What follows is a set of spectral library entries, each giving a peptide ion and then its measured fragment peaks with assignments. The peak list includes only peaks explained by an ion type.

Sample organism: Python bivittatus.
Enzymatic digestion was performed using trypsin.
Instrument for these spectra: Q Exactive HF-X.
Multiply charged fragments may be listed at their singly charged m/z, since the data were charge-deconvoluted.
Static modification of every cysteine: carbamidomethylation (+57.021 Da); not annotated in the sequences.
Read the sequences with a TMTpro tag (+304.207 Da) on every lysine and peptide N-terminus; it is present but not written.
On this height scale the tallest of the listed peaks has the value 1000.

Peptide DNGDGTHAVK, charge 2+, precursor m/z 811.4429
110.072(16) "immonium H"
305.214(31) "intact tag"
420.241(97) "b1"
451.320(212) "y1"
534.284(30) "b2"
550.388(118) "y2"
591.305(11) "b3"
621.425(126) "y3"
706.333(160) "b4"
758.484(89) "y4"
763.354(28) "b5"
802.438(64) "prec-H2O^2+"
836.407(18) "a6"
846.392(15) "b6-H2O"
859.533(13) "y5"
864.402(65) "b6"
916.553(153) "y6"
973.467(38) "a7"
983.446(29) "b7-H2O"
1001.460(155) "b7"
1044.507(39) "a8"
1054.480(16) "b8-H2O"
1072.497(154) "b8"
1088.603(23) "y8"
1143.571(17) "a9"
1153.551(19) "b9-H2O"
1171.566(123) "b9"
1202.644(92) "y9"
1621.878(1000) "prec"
Confidence in the match: near certain

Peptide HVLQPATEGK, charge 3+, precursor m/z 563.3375
110.072(46) "immonium H"
141.102(153) "int PA-CO"
145.097(19) "int AT-CO"
155.081(22) "int AT-H2O"
169.097(147) "int PA"
173.092(30) "int AT"
203.103(40) "int TE-CO"
213.087(20) "int TE-H2O"
221.640(183) "b1^2+"
226.118(27) "int QP"
231.098(26) "int TE"
242.150(38) "int LQ"
252.134(74) "int PAT-H2O"
270.145(66) "int PAT"
297.156(18) "int QPA"
305.214(118) "intact tag"
396.232(20) "y5-H2O^2+"
414.278(172) "a1"
442.273(1000) "b1"
451.320(123) "y1"
508.341(422) "y2"
513.347(173) "a2"
541.341(854) "b2"
619.373(67) "y3-H2O"
626.430(114) "a3"
637.384(171) "y3"
654.425(498) "b3"
720.422(19) "y4-H2O"
738.431(254) "y4"
754.489(89) "a4"
782.484(383) "b4"
791.457(21) "y5-H2O"
809.469(107) "y5"
888.510(67) "y6-H2O"
906.521(208) "y6"
1016.570(36) "y7-H2O"
Confidence in the match: near certain